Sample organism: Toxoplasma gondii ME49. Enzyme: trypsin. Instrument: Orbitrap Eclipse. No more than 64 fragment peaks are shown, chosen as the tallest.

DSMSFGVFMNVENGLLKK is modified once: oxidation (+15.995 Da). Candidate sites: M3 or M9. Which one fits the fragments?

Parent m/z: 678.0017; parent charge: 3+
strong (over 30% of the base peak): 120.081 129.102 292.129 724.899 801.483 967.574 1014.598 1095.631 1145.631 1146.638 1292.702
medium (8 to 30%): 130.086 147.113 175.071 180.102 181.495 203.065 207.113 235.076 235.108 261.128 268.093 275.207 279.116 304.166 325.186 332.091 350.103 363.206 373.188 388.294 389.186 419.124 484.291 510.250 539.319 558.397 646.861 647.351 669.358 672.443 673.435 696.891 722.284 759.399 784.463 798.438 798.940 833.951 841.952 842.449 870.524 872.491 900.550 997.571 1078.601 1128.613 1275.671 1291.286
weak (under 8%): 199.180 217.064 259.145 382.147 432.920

M3 accounts for y13(2+) at 724.899, y10 at 1145.631 and y11 at 1292.702, which M9 cannot do. With the modification at M3, the peptide reads DSM[Oxidation]SFGVFMNVENGLLKK.

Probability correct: 99%
Interpreted peaks: 147.113: y1, 275.207: y2, 388.294: y3, 558.397: y5, 672.443: y6, 801.483: y7, 900.550: y8, 1014.598: y9, 1145.631: y10, 1292.702: y11, 646.861: y11(2+), 724.899: y13(2+), 798.438: y14(2+), 841.952: y15(2+), 203.065: b2, 350.103: b3, 129.102: y1-H2O, 130.086: y1-NH3, 784.463: y7-NH3, 997.571: y9-NH3, 1128.613: y10-NH3, 1275.671: y11-NH3, 332.091: b3-H2O, 419.124: b4-H2O, 722.284: b7-H2O, 175.071: a2, 207.113: int SF-CO, 217.064: int SM[Oxidation]-H2O, 235.076: int SM[Oxidation], 235.108: int SF, 279.116: int FM, 292.129: int SFG, 304.166: int FGV, 120.081: imm(F), 842.449: y15(2+) isotope, 1146.638: y10 isotope
Apparently also in the isolation window: LM[Oxidation]QPPWLSVLR (2+, m/z 678.38): 261.128: b2, 389.186: b3, 870.524: y7, 967.574: y8, 1095.631: y9